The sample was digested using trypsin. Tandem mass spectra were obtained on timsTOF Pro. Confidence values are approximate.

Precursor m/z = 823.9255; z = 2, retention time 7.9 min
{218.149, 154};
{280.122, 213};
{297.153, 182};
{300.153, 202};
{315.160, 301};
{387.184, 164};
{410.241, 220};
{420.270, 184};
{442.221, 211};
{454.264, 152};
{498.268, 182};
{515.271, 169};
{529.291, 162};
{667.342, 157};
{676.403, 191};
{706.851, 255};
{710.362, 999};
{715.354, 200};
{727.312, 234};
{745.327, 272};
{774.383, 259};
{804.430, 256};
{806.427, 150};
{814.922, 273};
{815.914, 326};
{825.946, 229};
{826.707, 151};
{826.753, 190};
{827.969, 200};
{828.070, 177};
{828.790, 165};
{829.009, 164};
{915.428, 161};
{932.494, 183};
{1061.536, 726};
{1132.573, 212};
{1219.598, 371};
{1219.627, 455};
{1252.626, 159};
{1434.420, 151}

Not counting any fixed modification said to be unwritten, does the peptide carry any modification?
No reportable modification.

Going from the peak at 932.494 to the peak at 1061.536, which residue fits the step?
The spacing of 129.042 matches glutamate (E), whose residue mass is 129.043.

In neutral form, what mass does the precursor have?
Neutral mass: 1645.836 Da; formula: (m/z − 1.00728) × 2.

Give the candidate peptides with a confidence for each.
VQSISAEQEKETVAK, probability 0.99

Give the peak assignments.
* 218.149 = y2+
* 297.153 = b3-H2O+
* 315.160 = b3+
* 387.184 = internal EKE
* 515.271 = b5+
* 529.291 = y5-H2O+
* 710.362 = y13++
* 715.354 = b7+
* 774.383 = y14++
* 804.430 = y7+
* 814.922 = p-H2O++
* 932.494 = y8+
* 1061.536 = y9+
* 1132.573 = y10+
* 1219.598 = y11+

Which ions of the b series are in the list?
b3, b5 and b7.

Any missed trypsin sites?
1, on the C-terminal side of K10.